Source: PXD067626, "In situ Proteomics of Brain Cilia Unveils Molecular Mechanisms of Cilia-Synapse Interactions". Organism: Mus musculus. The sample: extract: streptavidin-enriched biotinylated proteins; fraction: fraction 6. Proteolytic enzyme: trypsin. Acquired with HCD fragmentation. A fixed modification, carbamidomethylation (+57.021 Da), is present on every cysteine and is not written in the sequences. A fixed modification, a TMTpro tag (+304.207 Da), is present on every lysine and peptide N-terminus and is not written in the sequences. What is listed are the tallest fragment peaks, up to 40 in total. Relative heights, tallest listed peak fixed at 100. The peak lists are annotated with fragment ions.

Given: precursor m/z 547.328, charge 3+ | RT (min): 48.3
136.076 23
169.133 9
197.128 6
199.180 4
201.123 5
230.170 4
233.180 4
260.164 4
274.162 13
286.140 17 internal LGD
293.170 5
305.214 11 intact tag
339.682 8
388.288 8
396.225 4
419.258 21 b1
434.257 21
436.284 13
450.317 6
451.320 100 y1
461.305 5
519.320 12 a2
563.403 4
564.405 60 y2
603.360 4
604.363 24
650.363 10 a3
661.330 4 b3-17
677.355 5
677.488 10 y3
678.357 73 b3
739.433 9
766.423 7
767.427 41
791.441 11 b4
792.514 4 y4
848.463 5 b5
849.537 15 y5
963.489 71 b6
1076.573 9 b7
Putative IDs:
  NQMLGDLIK (high, 99%)
PTMs: only the fixed ones | Explained intensity: 65% | Bonds covered: 7 of 8 | Observed mass: 1638.962 Da